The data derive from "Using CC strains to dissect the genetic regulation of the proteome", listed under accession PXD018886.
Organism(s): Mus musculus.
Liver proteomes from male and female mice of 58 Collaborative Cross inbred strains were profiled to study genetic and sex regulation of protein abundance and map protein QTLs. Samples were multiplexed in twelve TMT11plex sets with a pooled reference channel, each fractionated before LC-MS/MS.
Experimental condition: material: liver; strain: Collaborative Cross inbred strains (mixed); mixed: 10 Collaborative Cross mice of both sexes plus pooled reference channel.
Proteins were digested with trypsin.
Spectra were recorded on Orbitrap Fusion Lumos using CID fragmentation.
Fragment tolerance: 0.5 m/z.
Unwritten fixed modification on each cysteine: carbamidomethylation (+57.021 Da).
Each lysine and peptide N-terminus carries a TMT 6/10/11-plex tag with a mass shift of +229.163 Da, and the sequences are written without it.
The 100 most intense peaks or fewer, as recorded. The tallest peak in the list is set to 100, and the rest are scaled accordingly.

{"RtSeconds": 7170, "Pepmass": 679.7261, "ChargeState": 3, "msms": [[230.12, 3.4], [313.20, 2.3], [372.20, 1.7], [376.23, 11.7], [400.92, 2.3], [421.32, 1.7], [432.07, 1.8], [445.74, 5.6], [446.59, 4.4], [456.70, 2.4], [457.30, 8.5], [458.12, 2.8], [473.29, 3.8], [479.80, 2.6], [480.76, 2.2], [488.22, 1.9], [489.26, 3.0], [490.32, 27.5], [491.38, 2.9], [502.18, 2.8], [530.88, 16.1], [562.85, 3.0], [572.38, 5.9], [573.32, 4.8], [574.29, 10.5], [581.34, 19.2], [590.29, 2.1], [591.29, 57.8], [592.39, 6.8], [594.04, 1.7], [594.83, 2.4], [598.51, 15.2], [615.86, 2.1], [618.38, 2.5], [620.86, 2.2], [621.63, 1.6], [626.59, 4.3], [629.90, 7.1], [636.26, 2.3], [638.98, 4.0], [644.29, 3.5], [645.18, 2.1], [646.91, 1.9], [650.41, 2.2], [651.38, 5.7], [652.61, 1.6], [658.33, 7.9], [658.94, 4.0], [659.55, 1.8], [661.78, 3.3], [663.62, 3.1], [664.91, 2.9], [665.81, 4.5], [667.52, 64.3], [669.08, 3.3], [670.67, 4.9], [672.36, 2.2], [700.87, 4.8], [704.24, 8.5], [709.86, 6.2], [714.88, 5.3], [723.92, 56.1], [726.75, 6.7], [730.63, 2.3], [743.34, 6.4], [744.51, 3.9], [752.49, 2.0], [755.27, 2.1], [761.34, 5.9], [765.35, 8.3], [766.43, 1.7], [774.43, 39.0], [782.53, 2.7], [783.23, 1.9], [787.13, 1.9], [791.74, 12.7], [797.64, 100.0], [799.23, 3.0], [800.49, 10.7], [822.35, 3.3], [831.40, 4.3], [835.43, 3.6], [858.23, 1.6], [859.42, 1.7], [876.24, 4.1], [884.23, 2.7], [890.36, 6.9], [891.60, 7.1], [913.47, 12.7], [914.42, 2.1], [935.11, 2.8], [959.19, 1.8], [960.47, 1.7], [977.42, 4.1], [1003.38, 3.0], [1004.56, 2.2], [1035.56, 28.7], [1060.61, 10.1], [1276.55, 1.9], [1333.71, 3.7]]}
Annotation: 376.23 y1, 457.30 b6++, 473.29 y2-NH3, 489.26 y7++, 490.32 y2, 491.38 y2 13C, 530.88 b7++, 562.85 y8++, 574.29 y3-NH3, 581.34 b8++, 591.29 y3, 592.39 y3 13C, 667.52 b10++, 672.36 b4, 704.24 y4, 723.92 b11++, 761.34 y5, 765.35 b12-H2O++, 774.43 b12++, 800.49 b5, 913.47 b6, 914.42 b6 13C, 977.42 y7, 1060.61 b7, 1333.71 b10
Likeliest peptide: EVTLQLFTDGITNK
Probability correct: 99%
Alternative assignments: nothing close
PTMs: only the fixed ones; Precursor mass error: +0.3 ppm; Matched intensity: 51%; Bonds covered: 10 of 13; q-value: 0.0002; Source protein: Ethanolamine kinase 1 (Etnk1, Q9D4V0); Species: Mus musculus; Precursor neutral mass: 2036.156 Da